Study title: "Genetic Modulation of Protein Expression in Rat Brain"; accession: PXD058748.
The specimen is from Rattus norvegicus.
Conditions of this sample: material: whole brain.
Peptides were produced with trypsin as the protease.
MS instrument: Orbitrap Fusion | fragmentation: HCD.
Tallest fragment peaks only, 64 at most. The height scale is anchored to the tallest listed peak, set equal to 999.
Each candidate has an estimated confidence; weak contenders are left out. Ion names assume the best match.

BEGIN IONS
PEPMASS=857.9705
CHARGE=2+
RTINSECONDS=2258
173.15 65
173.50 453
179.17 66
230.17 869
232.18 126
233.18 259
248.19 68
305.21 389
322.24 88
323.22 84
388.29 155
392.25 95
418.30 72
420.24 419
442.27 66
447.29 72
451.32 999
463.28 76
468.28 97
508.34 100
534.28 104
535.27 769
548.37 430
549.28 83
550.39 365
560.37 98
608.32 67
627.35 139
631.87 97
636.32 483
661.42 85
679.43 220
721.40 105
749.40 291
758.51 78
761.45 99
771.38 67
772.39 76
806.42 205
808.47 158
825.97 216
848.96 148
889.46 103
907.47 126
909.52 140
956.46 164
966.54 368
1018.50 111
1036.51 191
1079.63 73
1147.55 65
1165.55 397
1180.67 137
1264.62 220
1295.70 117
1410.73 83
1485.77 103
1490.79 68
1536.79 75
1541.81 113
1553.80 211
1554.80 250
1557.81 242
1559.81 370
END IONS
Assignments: 305.21: tag ion, 392.25: a1, 420.24: b1, 451.32: y1, 535.27: b2, 550.39: y2, 608.32: a3, 636.32: b3, 661.42: y3-H2O, 679.43: y3, 721.40: a4, 749.40: b4, 806.42: b5, 808.47: y4, 848.96: prec-H2O(2+), 889.46: b6-H2O, 907.47: b6, 909.52: y5, 966.54: y6, 1018.50: b7-H2O, 1036.51: b7, 1079.63: y7, 1147.55: b8-H2O, 1165.55: b8, 1180.67: y8, 1264.62: b9, 1295.70: y9
Proposed peptide: (+304.21)-DDTLGTEEVK(+304.21) 99%
Molecular formula: C61[13C]14H125N13[15N]4O27
Monoisotopic mass: 1713.9282 Da
Mass error: -1.0 ppm
Bond coverage: 9 of 9
Organism: Rattus norvegicus